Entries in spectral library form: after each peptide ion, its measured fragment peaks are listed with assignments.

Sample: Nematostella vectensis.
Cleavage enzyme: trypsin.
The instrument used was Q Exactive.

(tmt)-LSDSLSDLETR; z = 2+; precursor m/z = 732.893
102.055;5[imm(E)] 110.071;3 112.087;9[imm(R-NH3)] 115.086;4 116.070;6 144.076;5 158.092;18[y1-NH3] 175.118;63[y1]
176.159;13 188.159;10 201.122;3[internal SL] 229.129;5 230.169;71[whole tag] 232.139;4 241.128;3 243.133;3[internal LE]
259.139;19[y2-NH3] 276.166;100[y2] 315.258;22[a1] 343.253;29[b1] 345.196;11 370.171;5 373.218;3 405.208;3[y3]
407.729;3 430.285;8[b2] 460.286;22 473.326;3 518.291;74[y4] 545.275;5 545.311;51[b3] 632.347;17[b4]
633.313;7[y5] 710.874;7 717.432;5[a5] 717.883;4 720.348;5[y6] 727.414;3[b5-H2O] 745.426;14[b5] 818.385;5
831.458;3 832.460;8[b6] 833.433;5[y7] 875.501;3 889.426;3 902.455;4[y8-H2O] 920.464;53[y8] 929.475;6[b7-H2O]
947.484;81[b7] 1004.447;7 1035.492;7[y9] 1060.569;14[b8] 1119.535;3 1120.541;8 1122.524;31[y10] 1161.617;5[a9]
1189.611;24[b9] 1219.582;3 1235.604;11 1288.627;3 1289.617;18 1306.633;29 1307.637;83 1446.758;26
How sure: 99%

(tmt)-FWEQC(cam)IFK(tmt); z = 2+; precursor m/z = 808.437
101.071;4[imm(Q)] 101.091;3 110.071;6 110.744;3 113.907;3 120.080;8[imm(F)] 122.522;3 136.075;4
140.046;6 159.091;4[imm(W)] 159.133;3 166.927;3 175.118;4 176.159;16 188.159;11 201.370;3
230.169;100[whole tag] 232.027;3 248.180;5 256.149;4 292.125;13 294.122;5 304.145;3 315.624;3
322.728;3 340.068;3 349.243;21[a1] 376.274;33[y1] 377.237;45[b1] 410.788;3 455.058;3 499.672;3
518.023;3 523.343;26[y2] 535.321;9[a2] 563.316;14[b2] 604.213;3[internal WEQC(cam)] 636.424;13[y3] 670.609;3 692.357;21[b3]
709.384;4 710.474;4 766.393;3 780.693;3 792.420;4[a4] 796.454;15[y4] 820.419;14[b4] 889.438;4
907.492;6[y5-NH3] 924.513;11[y5] 952.446;8[a5] 980.448;23[b5] 1002.520;6 1035.542;5[y6-H2O] 1053.555;13[y6] 1093.526;10[b6]
1183.049;4 1239.637;21[y7] 1240.592;10[b7] 1368.714;4 1386.691;9 1440.704;8 1457.736;34 1597.859;5
How sure: 99%

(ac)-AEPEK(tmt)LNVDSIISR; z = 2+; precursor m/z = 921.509
102.055;11[imm(E)] 112.087;5[imm(R-NH3)] 114.055;6[b1] 140.046;4 157.108;2[y1-H2O] 158.092;5[y1-NH3] 158.135;5 175.118;27[y1]
176.159;7 188.159;3 201.122;5[internal SI] 227.102;4[internal EP] 230.169;32[whole tag] 243.096;3[b2] 245.123;10[y2-NH3] 262.150;7[y2]
358.207;6[y3-NH3] 375.233;4[y3] 455.781;2 488.318;3[y4] 556.809;4 557.339;3[y5-H2O] 575.349;73[y5] 584.358;4[internal PEK(tmt)]
690.375;6[y6] 697.440;2[internal PEK(tmt)L] 771.490;3 780.417;3 789.443;4[y7] 798.451;5[a5] 811.484;6[internal PEK(tmt)LN] 826.446;15[b5]
886.456;2[y8-NH3] 939.532;9[b6] 958.488;2 1008.525;4 1016.569;12[y9] 1025.578;16[a7] 1053.572;9[b7] 1094.598;4
1152.641;10[b8] 1216.698;2 1267.668;25[b9] 1336.692;5[b10-H2O] 1354.701;8[b10] 1373.825;24[y10] 1439.790;2[a11] 1441.794;5
1442.793;11 1449.776;2[b11-H2O] 1467.784;5[b11] 1502.865;3[y11] 1580.865;3[b12] 1581.911;4[y12-H2O] 1599.920;100[y12] 1612.848;6
1666.860;9 1683.885;23 1684.881;44 1710.949;5[y13-H2O] 1728.962;11[y13] 1805.961;12 1811.998;3 1823.999;18
How sure: 99%

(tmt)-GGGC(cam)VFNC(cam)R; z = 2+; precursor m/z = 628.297
100.112;3 110.071;3 112.050;3 112.087;17[imm(R-NH3)] 115.086;5 116.016;7 116.070;5 120.081;52[imm(F)]
132.075;9 133.043;19[imm(C(cam))] 140.046;3 158.092;18[y1-NH3] 158.135;4 175.118;51[y1] 176.159;10 188.159;16
203.059;5 230.169;62[whole tag] 237.098;4 248.180;3 259.196;6[a1] 262.117;7[internal FN] 275.080;9[internal NC(cam)] 275.116;4
281.136;7 285.165;4 287.190;9[b1] 318.122;26[y2-NH3] 330.669;4 335.148;11[y2] 344.211;6[b2] 376.274;7
401.234;9[b3] 415.138;8 418.260;6 432.164;18[y3-NH3] 449.191;5[y3] 470.253;8 533.268;14[a4] 561.263;61[b4]
562.206;7 569.323;4 576.354;4 579.232;5[y4-NH3] 582.790;19 596.259;9[y4] 596.319;5 619.781;9[precursor-NH3(2+)]
632.336;35[a5] 660.331;66[b5] 695.328;5[y5] 779.410;11 807.398;33[b6] 824.424;5 893.446;5[a7] 912.377;5[y7]
921.441;27[b7] 969.400;11[y8] 1006.448;5 1007.444;10 1026.421;24 1053.479;5 1080.431;24 1097.457;100
How sure: 99%